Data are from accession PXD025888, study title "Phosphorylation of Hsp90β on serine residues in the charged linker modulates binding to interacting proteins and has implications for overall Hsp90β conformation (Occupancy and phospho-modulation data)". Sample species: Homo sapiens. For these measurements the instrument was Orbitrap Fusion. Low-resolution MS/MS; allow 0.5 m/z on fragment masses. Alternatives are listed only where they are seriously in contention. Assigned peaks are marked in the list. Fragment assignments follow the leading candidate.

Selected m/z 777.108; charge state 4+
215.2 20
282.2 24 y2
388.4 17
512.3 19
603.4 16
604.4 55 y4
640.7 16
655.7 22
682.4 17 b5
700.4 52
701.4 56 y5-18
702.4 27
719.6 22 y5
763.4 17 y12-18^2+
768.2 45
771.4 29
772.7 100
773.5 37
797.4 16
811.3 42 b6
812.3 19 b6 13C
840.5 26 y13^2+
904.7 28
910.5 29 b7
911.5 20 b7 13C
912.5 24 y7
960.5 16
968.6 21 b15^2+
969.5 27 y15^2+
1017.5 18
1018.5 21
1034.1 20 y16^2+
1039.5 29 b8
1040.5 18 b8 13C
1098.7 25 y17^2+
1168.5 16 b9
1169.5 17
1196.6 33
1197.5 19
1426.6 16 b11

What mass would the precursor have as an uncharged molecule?
3104.403 Da, calculated as (m/z − 1.00728) × 4.

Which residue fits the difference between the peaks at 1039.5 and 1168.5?
The residue mass of glutamate (E) is 129.0, which matches the gap of 129.0.

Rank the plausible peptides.
EQR(+10.01)EEEVEEEEK(+8.01)EEDEEK(+8.01)GDWK(+8.01)PR(+10.01)
How sure: very strong, 99%

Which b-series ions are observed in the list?
b5, b6, b7, b8, b9, b11 and b15.